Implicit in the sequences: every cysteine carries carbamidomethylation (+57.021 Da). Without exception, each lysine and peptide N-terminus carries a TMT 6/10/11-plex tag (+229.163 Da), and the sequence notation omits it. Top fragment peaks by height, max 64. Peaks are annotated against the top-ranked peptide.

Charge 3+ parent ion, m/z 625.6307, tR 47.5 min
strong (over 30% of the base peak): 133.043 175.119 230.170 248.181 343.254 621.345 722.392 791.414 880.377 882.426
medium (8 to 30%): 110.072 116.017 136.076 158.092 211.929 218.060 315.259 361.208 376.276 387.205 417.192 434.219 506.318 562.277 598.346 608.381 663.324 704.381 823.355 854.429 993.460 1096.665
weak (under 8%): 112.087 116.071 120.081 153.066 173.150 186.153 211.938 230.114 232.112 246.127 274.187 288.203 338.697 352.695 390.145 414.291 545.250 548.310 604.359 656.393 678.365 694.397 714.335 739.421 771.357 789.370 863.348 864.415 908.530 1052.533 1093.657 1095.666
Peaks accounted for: 230.170 -> tag ion; 880.377 -> y7; 621.345 -> b3; 133.043 -> Imm-C(cam); 175.119 -> y1; 343.254 -> b1; 882.426 -> b5; 722.392 -> b4; 663.324 -> y5; 506.318 -> b2; 854.429 -> a5; 704.381 -> b4-H2O; 562.277 -> y4; 823.355 -> y6; 315.259 -> a1; 993.460 -> y8; 136.076 -> Imm-Y; 434.219 -> y3; 158.092 -> y1-NH3; 218.060 -> internal-GC; 417.192 -> y3-NH3; 545.250 -> y4-NH3; 274.187 -> y2; 863.348 -> y7-NH3; 694.397 -> a4; 230.114 -> internal-TQ; 864.415 -> b5-H2O; 1052.533 -> b7; 390.145 -> internal-CTQ; 112.087 -> Imm-R-NH3
Candidates, best first:
1) IYDTCIGCTQCVR (prob. 99%)
Modifications: only the fixed ones; Molecular formula: C74[13C]4H128N21[15N]O25S3; Precursor mass error: +0.8 ppm; Matched intensity: 71%; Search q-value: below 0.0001; From protein: Photosystem I iron-sulfur center (psaC, Q31QV2); Protein positions: 7-19; Measured neutral mass: 1873.870 Da; Order not shown by the fragments: none

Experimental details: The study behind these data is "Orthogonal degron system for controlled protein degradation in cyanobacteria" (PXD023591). The sample was sourced from Synechococcus elongatus PCC 7942 = FACHB-805. Experimental condition: strain: PCC 7942; method: TMT labelling, nanoLC-MS/MS Q Exactive HF-X, HCD DDA; mixed conditions: uninduced, 2 h induced, 4 h induced degron system (3 replicates each). Peptides were generated by digestion with trypsin.